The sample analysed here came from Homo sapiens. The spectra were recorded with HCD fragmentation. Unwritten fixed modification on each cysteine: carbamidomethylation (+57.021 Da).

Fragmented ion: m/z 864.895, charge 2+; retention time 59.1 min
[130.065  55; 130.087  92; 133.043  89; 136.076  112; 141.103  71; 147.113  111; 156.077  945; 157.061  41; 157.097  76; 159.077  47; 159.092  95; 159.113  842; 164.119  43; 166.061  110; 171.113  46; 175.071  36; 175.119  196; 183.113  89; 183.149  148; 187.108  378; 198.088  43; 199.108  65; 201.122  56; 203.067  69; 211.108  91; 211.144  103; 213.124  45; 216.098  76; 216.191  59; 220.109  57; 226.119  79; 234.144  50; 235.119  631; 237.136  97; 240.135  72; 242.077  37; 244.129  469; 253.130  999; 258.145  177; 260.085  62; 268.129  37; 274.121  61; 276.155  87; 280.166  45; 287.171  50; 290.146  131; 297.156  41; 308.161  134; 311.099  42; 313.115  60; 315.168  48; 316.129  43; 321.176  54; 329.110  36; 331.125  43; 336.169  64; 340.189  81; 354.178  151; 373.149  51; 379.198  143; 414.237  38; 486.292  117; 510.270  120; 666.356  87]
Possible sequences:
1. SVGASDGSSWEGVGVTPH, probable, 90%
Modifications: none
Theoretical neutral mass: 1727.7751 Da
Matched intensity: 70%
From protein: Retinol-binding protein 3 (RBP3, P10745)
Position in protein: 1197-1214
Protein's organism: Homo sapiens
Neutral mass: 1727.775 Da
Peak assignments: [(156.077, "y1"), (253.130, "y2"), (354.178, "y3"), (510.270, "y5"), (666.356, "y7"), (187.108, "b2"), (244.129, "b3"), (315.168, "b4"), (235.119, "y2-18"), (336.169, "y3-18"), (226.119, "b3-18"), (297.156, "b4-18"), (159.113, "a2"), (287.171, "a4"), (157.061, "int. SS-18"), (157.097, "int. VG"), (159.077, "int. AS"), (171.113, "int. TP-28"), (175.071, "int. SS"), (183.113, "int. VT-18"), (198.088, "int. GAS-18"), (199.108, "int. TP"), (201.122, "int. VT"), (203.067, "int. SD"), (216.098, "int. GAS"), (240.135, "int. GVT-18"), (258.145, "int. GVT"), (274.121, "int. SW"), (316.129, "int. WE"), (331.125, "int. GASD"), (373.149, "int. WEG"), (159.092, "Imm-W")]